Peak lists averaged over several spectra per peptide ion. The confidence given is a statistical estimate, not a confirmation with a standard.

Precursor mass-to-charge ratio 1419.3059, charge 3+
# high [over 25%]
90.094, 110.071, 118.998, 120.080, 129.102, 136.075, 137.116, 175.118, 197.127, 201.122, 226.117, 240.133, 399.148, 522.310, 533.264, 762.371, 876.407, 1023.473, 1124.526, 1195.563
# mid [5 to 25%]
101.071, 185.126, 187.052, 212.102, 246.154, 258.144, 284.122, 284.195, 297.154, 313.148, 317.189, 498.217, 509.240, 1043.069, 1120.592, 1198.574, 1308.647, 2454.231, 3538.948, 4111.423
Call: VTGATCN[+0.9840]GESSDGFTFKPGEDVTCVAGNTTIATFNTQSEAAR
Confidence: medium
Next best: VTGATCNGESSDGFTFKPGEDVTCVAGN[+0.9840]TTIATFNTQSEAAR (very low)
Protein match: Putative lipoprotein AcfD homolog (yghJ, P0CK95); Location: 102-143
Marked peaks (top candidate): y1 (175.118), y2 (246.154), y3 (317.189), y5 (533.264), y7 (762.371), y8 (876.407), y9 (1023.473), y10 (1124.526), y11 (1195.563), y12 (1308.647), b2 (201.122), b3 (258.144), b3-H2O (240.133), internal PGE (284.122), internal PGED (399.148), internal PGEDV (498.217), imm. Q (101.071), imm. F (120.080)

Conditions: The analysed material came from Escherichia coli. Fragmentation type: HCD.